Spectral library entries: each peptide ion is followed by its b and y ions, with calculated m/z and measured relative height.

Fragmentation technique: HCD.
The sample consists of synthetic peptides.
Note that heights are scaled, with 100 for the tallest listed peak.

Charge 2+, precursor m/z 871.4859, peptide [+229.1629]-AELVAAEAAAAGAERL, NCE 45
peak_mz:132.102 int:1 id:y1
peak_mz:288.203 int:15 id:y2
peak_mz:301.207 int:49 id:b1
peak_mz:417.246 int:2 id:y3
peak_mz:430.250 int:100 id:b2
peak_mz:543.334 int:52 id:b3
peak_mz:545.304 int:4 id:y5
peak_mz:616.341 int:3 id:y6
peak_mz:642.402 int:40 id:b4
peak_mz:687.378 int:3 id:y7
peak_mz:713.440 int:33 id:b5
peak_mz:758.416 int:3 id:y8
peak_mz:784.477 int:22 id:b6
peak_mz:829.453 int:9 id:y9
peak_mz:913.519 int:12 id:b7
peak_mz:984.556 int:4 id:b8
peak_mz:1029.532 int:4 id:y11
peak_mz:1055.593 int:2 id:b9
peak_mz:1100.569 int:5 id:y12
peak_mz:1199.638 int:6 id:y13
peak_mz:1312.722 int:3 id:y14

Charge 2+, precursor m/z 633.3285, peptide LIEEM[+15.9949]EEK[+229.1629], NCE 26
peak_mz:227.175 int:71 id:b2
peak_mz:356.218 int:28 id:b3
peak_mz:376.276 int:89 id:y1
peak_mz:391.202 int:31 id:y4++
peak_mz:455.723 int:21 id:y5++
peak_mz:485.261 int:17 id:b4
peak_mz:505.318 int:76 id:y2
peak_mz:520.244 int:68 id:y6++
peak_mz:576.786 int:32 id:y7++
peak_mz:632.296 int:16 id:b5
peak_mz:634.361 int:100 id:y3
peak_mz:781.396 int:67 id:y4
peak_mz:890.381 int:8 id:b7
peak_mz:910.439 int:65 id:y5
peak_mz:1039.482 int:76 id:y6

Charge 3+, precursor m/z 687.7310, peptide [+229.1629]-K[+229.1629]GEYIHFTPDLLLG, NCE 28
peak_mz:189.123 int:32 id:y2
peak_mz:302.207 int:3 id:y3
peak_mz:525.323 int:3 id:b5++
peak_mz:593.853 int:26 id:b6++
peak_mz:627.371 int:9 id:y6
peak_mz:667.387 int:29 id:b7++
peak_mz:717.911 int:100 id:b8++
peak_mz:823.951 int:44 id:b10++
peak_mz:880.493 int:76 id:b11++
peak_mz:936.555 int:3 id:b4
peak_mz:937.035 int:62 id:b12++
peak_mz:1049.640 int:3 id:b5

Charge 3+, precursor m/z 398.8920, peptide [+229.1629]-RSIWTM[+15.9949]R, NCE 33
peak_mz:175.119 int:100 id:y1
peak_mz:193.639 int:78 id:b1++
peak_mz:237.155 int:68 id:b2++
peak_mz:293.697 int:19 id:b3++
peak_mz:305.144 int:5 id:y4++
peak_mz:322.154 int:5 id:y2
peak_mz:386.737 int:43 id:b4++
peak_mz:423.202 int:30 id:y3
peak_mz:437.261 int:84 id:b5++
peak_mz:473.303 int:11 id:b2
peak_mz:510.779 int:14 id:b6++
peak_mz:586.387 int:5 id:b3
peak_mz:609.281 int:14 id:y4
peak_mz:772.467 int:3 id:b4
peak_mz:873.514 int:3 id:b5

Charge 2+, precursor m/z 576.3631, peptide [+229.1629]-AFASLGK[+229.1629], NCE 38
peak_mz:301.207 int:100 id:b1
peak_mz:376.276 int:25 id:y1
peak_mz:433.297 int:74 id:y2
peak_mz:448.276 int:66 id:b2
peak_mz:519.313 int:55 id:b3
peak_mz:546.381 int:30 id:y3
peak_mz:606.345 int:59 id:b4
peak_mz:633.413 int:71 id:y4
peak_mz:704.450 int:59 id:y5
peak_mz:719.429 int:34 id:b5
peak_mz:776.450 int:14 id:b6
peak_mz:851.519 int:74 id:y6

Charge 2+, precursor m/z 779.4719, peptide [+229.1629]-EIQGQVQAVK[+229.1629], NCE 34
peak_mz:359.213 int:93 id:b1
peak_mz:376.276 int:100 id:y1
peak_mz:472.297 int:50 id:b2
peak_mz:475.344 int:33 id:y2
peak_mz:546.381 int:35 id:y3
peak_mz:600.355 int:40 id:b3
peak_mz:657.377 int:14 id:b4
peak_mz:674.440 int:32 id:y4
peak_mz:773.508 int:20 id:y5
peak_mz:785.435 int:35 id:b5
peak_mz:884.504 int:21 id:b6
peak_mz:901.567 int:6 id:y6
peak_mz:958.588 int:22 id:y7
peak_mz:1012.562 int:16 id:b7
peak_mz:1083.600 int:16 id:b8
peak_mz:1086.647 int:14 id:y8
peak_mz:1182.668 int:15 id:b9
peak_mz:1199.731 int:11 id:y9

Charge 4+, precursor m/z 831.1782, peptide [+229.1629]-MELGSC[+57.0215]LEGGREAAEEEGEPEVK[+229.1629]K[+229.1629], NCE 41
peak_mz:361.211 int:30 id:b1
peak_mz:367.270 int:6 id:y2++
peak_mz:376.276 int:54 id:y1
peak_mz:416.805 int:23 id:y3++
peak_mz:481.326 int:2 id:y4++
peak_mz:490.253 int:66 id:b2
peak_mz:529.852 int:100 id:y5++
peak_mz:594.374 int:3 id:y6++
peak_mz:603.337 int:26 id:b3
peak_mz:622.884 int:14 id:y7++
peak_mz:660.359 int:23 id:b4
peak_mz:687.406 int:10 id:y8++
peak_mz:710.350 int:9 id:b11++
peak_mz:725.055 int:9 id:y16+++
peak_mz:733.534 int:17 id:y2
peak_mz:747.391 int:19 id:b5
peak_mz:751.927 int:8 id:y9++
peak_mz:774.871 int:4 id:b12++
peak_mz:810.390 int:3 id:b13++
peak_mz:832.602 int:11 id:y3
peak_mz:845.908 int:6 id:b14++
peak_mz:851.967 int:6 id:y11++
peak_mz:887.485 int:6 id:y12++
peak_mz:907.125 int:4 id:y21+++
peak_mz:907.422 int:29 id:b6
peak_mz:910.429 int:17 id:b15++
peak_mz:944.820 int:3 id:y22+++
peak_mz:952.007 int:4 id:y13++
peak_mz:961.645 int:4 id:y4
peak_mz:974.951 int:12 id:b16++
peak_mz:982.812 int:4 id:b23+++
peak_mz:987.834 int:4 id:y23+++
peak_mz:1020.506 int:14 id:b7
peak_mz:1039.472 int:12 id:b17++
peak_mz:1058.697 int:27 id:y5
peak_mz:1067.983 int:11 id:b18++
peak_mz:1087.079 int:2 id:y16++
peak_mz:1132.504 int:20 id:b19++
peak_mz:1149.548 int:20 id:b8
peak_mz:1206.570 int:5 id:b9
peak_mz:1244.761 int:5 id:y7
peak_mz:1263.591 int:4 id:b10
peak_mz:1295.086 int:2 id:b22++
peak_mz:1360.184 int:2 id:y21++

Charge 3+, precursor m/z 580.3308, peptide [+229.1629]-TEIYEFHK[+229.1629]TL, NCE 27
peak_mz:233.150 int:4 id:y2
peak_mz:364.237 int:65 id:y4++
peak_mz:437.771 int:93 id:y5++
peak_mz:460.260 int:13 id:b2
peak_mz:502.292 int:7 id:y6++
peak_mz:573.345 int:30 id:b3
peak_mz:575.293 int:72 id:b7++
peak_mz:583.824 int:4 id:y7++
peak_mz:590.407 int:100 id:y3
peak_mz:640.366 int:9 id:y8++
peak_mz:727.466 int:39 id:y4
peak_mz:736.408 int:28 id:b4
peak_mz:753.922 int:4 id:b8++
peak_mz:865.450 int:87 id:b5
peak_mz:874.535 int:17 id:y5
peak_mz:1012.519 int:48 id:b6

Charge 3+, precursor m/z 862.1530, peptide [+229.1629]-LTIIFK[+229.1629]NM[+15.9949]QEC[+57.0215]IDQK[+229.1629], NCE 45
peak_mz:343.254 int:67 id:b1
peak_mz:376.276 int:47 id:y1
peak_mz:444.302 int:100 id:b2
peak_mz:504.334 int:80 id:y2
peak_mz:557.386 int:75 id:b3
peak_mz:587.902 int:10 id:b6++
peak_mz:619.361 int:30 id:y3
peak_mz:644.923 int:11 id:b7++
peak_mz:670.470 int:53 id:b4
peak_mz:732.445 int:13 id:y4
peak_mz:817.539 int:22 id:b5
peak_mz:892.476 int:12 id:y5
peak_mz:1021.519 int:5 id:y6
peak_mz:1149.577 int:6 id:y7
peak_mz:1174.796 int:2 id:b6
peak_mz:1288.839 int:2 id:b7

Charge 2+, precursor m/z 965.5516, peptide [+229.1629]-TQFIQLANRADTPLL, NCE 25
peak_mz:245.186 int:2 id:y2
peak_mz:331.218 int:10 id:b1
peak_mz:342.239 int:19 id:y3
peak_mz:443.286 int:8 id:y4
peak_mz:459.276 int:10 id:b2
peak_mz:606.345 int:9 id:b3
peak_mz:651.380 int:6 id:b9++
peak_mz:686.899 int:4 id:b10++
peak_mz:719.429 int:12 id:b4
peak_mz:736.417 int:1 id:y13++
peak_mz:744.412 int:100 id:b11++
peak_mz:785.452 int:2 id:y7
peak_mz:794.936 int:32 id:b12++
peak_mz:843.462 int:2 id:b13++
peak_mz:847.488 int:8 id:b5
peak_mz:899.495 int:5 id:y8
peak_mz:900.004 int:26 id:b14++
peak_mz:960.572 int:8 id:b6
peak_mz:970.532 int:8 id:y9
peak_mz:1031.609 int:5 id:b7
peak_mz:1083.616 int:4 id:y10
peak_mz:1145.652 int:1 id:b8
peak_mz:1211.674 int:8 id:y11
peak_mz:1471.827 int:4 id:y13
peak_mz:1487.817 int:3 id:b11
peak_mz:1599.885 int:2 id:y14

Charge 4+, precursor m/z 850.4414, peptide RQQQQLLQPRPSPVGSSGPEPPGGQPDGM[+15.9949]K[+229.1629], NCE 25
peak_mz:376.276 int:1 id:y1
peak_mz:396.710 int:31 id:y5++
peak_mz:460.739 int:1 id:y6++
peak_mz:566.287 int:2 id:y9++
peak_mz:580.333 int:3 id:y3
peak_mz:614.813 int:81 id:y10++
peak_mz:695.360 int:2 id:y4
peak_mz:727.861 int:2 id:y12++
peak_mz:756.372 int:1 id:y13++
peak_mz:756.733 int:4 id:b21+++
peak_mz:789.084 int:3 id:b22+++
peak_mz:792.412 int:28 id:y5
peak_mz:808.091 int:2 id:b23+++
peak_mz:827.098 int:2 id:b24+++
peak_mz:828.968 int:5 id:b14++
peak_mz:857.479 int:3 id:b15++
peak_mz:869.784 int:3 id:b25+++
peak_mz:900.995 int:4 id:b16++
peak_mz:944.511 int:5 id:b17++
peak_mz:973.022 int:14 id:b18++
peak_mz:977.492 int:1 id:y7
peak_mz:1034.514 int:1 id:y8
peak_mz:1086.069 int:100 id:b20++
peak_mz:1131.567 int:7 id:y9
peak_mz:1134.596 int:3 id:b21++
peak_mz:1211.633 int:2 id:b23++
peak_mz:1228.619 int:7 id:y10
peak_mz:1240.144 int:3 id:b24++
peak_mz:1304.173 int:17 id:b25++

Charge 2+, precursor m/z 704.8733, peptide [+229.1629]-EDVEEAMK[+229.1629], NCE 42
peak_mz:359.213 int:31 id:b1
peak_mz:376.276 int:44 id:y1
peak_mz:474.240 int:100 id:b2
peak_mz:507.316 int:21 id:y2
peak_mz:573.308 int:18 id:b3
peak_mz:578.353 int:21 id:y3
peak_mz:702.351 int:27 id:b4
peak_mz:707.396 int:12 id:y4
peak_mz:831.393 int:30 id:b5
peak_mz:836.439 int:8 id:y5
peak_mz:902.430 int:19 id:b6
peak_mz:935.507 int:8 id:y6
peak_mz:1033.471 int:6 id:b7
peak_mz:1050.534 int:5 id:y7